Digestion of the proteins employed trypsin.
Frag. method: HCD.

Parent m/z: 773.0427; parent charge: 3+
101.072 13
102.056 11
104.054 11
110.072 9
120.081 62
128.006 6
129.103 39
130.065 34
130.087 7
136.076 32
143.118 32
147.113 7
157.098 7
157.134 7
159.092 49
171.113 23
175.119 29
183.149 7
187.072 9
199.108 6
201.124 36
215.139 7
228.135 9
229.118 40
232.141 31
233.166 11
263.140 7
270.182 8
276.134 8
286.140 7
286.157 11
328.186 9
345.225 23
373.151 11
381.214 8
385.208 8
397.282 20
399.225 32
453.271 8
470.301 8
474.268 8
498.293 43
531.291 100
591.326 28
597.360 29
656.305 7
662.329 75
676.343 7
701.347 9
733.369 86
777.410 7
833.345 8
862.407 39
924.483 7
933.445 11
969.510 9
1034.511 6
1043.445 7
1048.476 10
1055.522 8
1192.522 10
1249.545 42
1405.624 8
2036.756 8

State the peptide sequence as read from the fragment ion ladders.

Precursor neutral mass is 2316.106 Da (m/z 773.0427, charge state 3+).

y series, C-terminal residue first, counted from water plus a proton (19.018):
y1 175.119: +156.101 = R
y2 232.141: +57.022 = G
y3 345.225: +113.084 = L/I
y4 474.268: +129.043 = E
y5 531.291: +57.023 = G
y6 662.329: +131.038 = M
y7 733.369: +71.040 = A
y8 862.407: +129.038 = E
y9 933.445: +71.038 = A
y10 1048.476: +115.031 = D
y12 1192.522: +144.046 = perhaps G + S (order unknown)
y13 1249.545: +57.023 = G
y15 1405.624: +156.079 = perhaps G + V (order unknown)
Remaining mass between the last y ion and MH+: 911.49 = residues not identified by this step

b series | from N-terminus | start H+ (1.007):
b2 171.113: +170.106 = perhaps A + V, or G + L/I (order unknown)
b3 270.182: +99.069 = V
b4 399.225: +129.043 = E
b5 498.293: +99.068 = V
b6 597.360: +99.067 = V
b? 969.510: +372.150 = a gap consistent with W + W

Across the two ladders, b 597.360 to the complement of y 1405.624: 315.14 = perhaps E + W (order unknown)
Across the two ladders, b 969.510 to the complement of y 1405.624: 57.01 = G
Across the two ladders, b 969.510 to the complement of y 1249.545: 99.07 = V

Partial sequence: <gap 170.106>VEVV<gap 315.14>GVG<gap 144.046>DAEAMGELGR. L = Leu or Ile.

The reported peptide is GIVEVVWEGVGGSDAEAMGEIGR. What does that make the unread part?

The gap of 170.106 is GI, calculated 170.106.
The gap of 315.14 is WE, calculated 315.122.
The gap of 144.046 is GS, calculated 144.053.
Calculated mass 2316.106 Da; observed 2316.106 Da.

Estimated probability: 99%
Identified fragments:
imm E 102.056
imm M 104.054
int GV-CO 129.103
a2 143.118
int GV 157.098
imm W 159.092
b2 171.113
y1 175.119
int EG 187.072
int VE-CO 201.124
int VE 229.118
y2 232.141
b3 270.182
int EGV 286.140
int VW 286.157
int VEV 328.186
y3 345.225
int WEG 373.151
b4-H2O 381.214
b4 399.225
a5 470.301
y4 474.268
b5 498.293
y5 531.291
b6 597.360
y6 662.329
y7 733.369
y8 862.407
y9 933.445
b9 969.510
y10 1048.476
y12 1192.522
y13 1249.545
y15 1405.624